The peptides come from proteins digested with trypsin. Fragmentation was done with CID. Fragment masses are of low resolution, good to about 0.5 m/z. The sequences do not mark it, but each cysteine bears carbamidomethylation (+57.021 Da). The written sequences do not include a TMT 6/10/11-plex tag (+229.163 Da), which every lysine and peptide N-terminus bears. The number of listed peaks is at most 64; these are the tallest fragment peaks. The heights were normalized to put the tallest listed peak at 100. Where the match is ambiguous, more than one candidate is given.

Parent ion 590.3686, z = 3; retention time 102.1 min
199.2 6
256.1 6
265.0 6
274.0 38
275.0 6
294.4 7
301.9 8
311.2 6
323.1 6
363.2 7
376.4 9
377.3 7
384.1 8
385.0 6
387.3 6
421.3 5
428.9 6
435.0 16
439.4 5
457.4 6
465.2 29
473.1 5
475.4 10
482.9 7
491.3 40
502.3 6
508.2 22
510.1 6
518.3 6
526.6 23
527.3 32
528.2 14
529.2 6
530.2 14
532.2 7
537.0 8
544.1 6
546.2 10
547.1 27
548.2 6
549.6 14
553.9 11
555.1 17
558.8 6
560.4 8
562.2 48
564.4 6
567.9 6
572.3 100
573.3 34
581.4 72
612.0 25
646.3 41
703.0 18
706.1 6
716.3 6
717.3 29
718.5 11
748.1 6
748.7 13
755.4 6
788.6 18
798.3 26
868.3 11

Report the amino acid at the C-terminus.
Arginine, symbol R.

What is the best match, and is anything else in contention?
ALVLELLAAVCLVR (confident, 99%)

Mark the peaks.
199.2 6 ?
256.1 6 ?
265.0 6 ?
274.0 38 y2
275.0 6 ?
294.4 7 ?
301.9 8 ?
311.2 6 ?
323.1 6 ?
363.2 7 ?
376.4 9 ?
377.3 7 ?
384.1 8 ?
385.0 6 ?
387.3 6 y3
421.3 5 ?
428.9 6 ?
435.0 16 ?
439.4 5 ?
457.4 6 ?
465.2 29 ?
473.1 5 ?
475.4 10 ?
482.9 7 ?
491.3 40 b7²⁺
502.3 6 ?
508.2 22 y9²⁺
510.1 6 ?
518.3 6 ?
526.6 23 ?
527.3 32 b8²⁺
528.2 14 ?
529.2 6 ?
530.2 14 y4-NH3
532.2 7 ?
537.0 8 ?
544.1 6 ?
546.2 10 ?
547.1 27 y4
548.2 6 y4 isotope
549.6 14 ?
553.9 11 ?
555.1 17 ?
558.8 6 ?
560.4 8 ?
562.2 48 b9²⁺
564.4 6 ?
567.9 6 ?
572.3 100 y10²⁺
573.3 34 ?
581.4 72 ?
612.0 25 b10²⁺
646.3 41 y5
703.0 18 ?
706.1 6 ?
716.3 6 ?
717.3 29 y6
718.5 11 y6 isotope
748.1 6 ?
748.7 13 b12²⁺
755.4 6 b5
788.6 18 ?
798.3 26 b13²⁺
868.3 11 b6

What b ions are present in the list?
b5, b6, b7, b8, b9, b10, b12 and b13.

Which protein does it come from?
Formin-like protein 3 (FMNL3, Q8IVF7), residues 267 to 280 (not unique: other genes encoding it, 2).

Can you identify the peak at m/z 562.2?
m/z 562.2: b9²⁺, the first 9 residues (ALVLELLAA), charge 2+.

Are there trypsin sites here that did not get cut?
Missed sites: 0.